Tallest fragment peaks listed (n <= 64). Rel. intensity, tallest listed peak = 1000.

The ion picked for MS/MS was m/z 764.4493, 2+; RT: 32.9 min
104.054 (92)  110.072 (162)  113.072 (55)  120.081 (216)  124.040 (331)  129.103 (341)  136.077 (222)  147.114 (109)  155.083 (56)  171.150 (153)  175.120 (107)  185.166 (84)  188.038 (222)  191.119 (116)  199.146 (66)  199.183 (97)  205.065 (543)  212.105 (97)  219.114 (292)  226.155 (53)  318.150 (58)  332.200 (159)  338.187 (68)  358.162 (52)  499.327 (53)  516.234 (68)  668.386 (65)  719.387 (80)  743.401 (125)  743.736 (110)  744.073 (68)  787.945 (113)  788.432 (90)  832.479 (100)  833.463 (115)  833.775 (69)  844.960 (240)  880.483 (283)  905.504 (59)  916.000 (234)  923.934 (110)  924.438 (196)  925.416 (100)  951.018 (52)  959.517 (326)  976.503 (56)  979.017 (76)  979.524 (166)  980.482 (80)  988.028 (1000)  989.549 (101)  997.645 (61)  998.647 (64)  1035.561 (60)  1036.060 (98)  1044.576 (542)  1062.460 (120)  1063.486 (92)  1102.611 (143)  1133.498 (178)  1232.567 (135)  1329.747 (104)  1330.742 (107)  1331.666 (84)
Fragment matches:
- 147.114: y1 +K
- 719.387: y6
- 832.479: y7 +I
- 1102.611: y10 +NGV
- 1329.747: y13 +GGI
- 199.146: b2 +VV
- 129.103: y1-H2O
- 171.150: a2
- 1330.742: y13 isotope
Call: VVGGINGVITQLTEK [90%]
Modifications: none; Formula: C67H118N18O22; Theoretical neutral mass: 1526.8668 Da; Bonds covered: 5 of 14; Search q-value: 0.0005; Protein match: 2Fe-2S ferredoxin-type iron-sulfur binding domain protein (DEACI_1433, A0A8S0X4H8); Residues whose order the peaks leave open: G3-I5, N6-V8, T10-E14
Probable second peptide in the scan: FALISADELVVAHTNENEYR, charge 3, m/z 764.39; its peaks: y1 175.120, b2 219.114, b3 332.200, y8 1062.460, y9 1133.498, y10 1232.567

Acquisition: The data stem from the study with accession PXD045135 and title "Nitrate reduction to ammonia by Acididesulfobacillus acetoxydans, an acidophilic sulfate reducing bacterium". Source species: Acididesulfobacillus acetoxydans. Digestion was done with trypsin. Setup: Orbitrap Exploris 480, HCD.